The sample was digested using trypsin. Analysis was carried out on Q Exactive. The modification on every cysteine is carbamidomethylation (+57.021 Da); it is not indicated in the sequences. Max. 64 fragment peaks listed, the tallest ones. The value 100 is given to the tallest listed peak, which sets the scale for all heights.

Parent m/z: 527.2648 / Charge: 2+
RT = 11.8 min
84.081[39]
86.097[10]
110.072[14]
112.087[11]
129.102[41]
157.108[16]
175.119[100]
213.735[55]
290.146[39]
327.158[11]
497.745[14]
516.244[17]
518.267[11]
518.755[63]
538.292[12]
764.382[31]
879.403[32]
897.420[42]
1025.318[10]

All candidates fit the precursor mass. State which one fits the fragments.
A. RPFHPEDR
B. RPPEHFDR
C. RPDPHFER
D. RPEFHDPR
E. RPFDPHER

Candidate A, RPFHPEDR. Looking at matched b and y ions, we get 8 for A, 5 for B, 3 for C, 3 for D and 4 for E.

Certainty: 0.99
Peak identities: 175.119 is y1+, 518.755 is parent-NH3++, 897.420 is y7+, 290.146 is y2+, 879.403 is b7+, 764.382 is b6+, 516.244 is y4+, 157.108 is y1-H2O+, 110.072 is imm. H, 538.292 is b4+, 518.267 is parent-H2O++, 327.158 is y5++, 112.087 is imm. R-NH3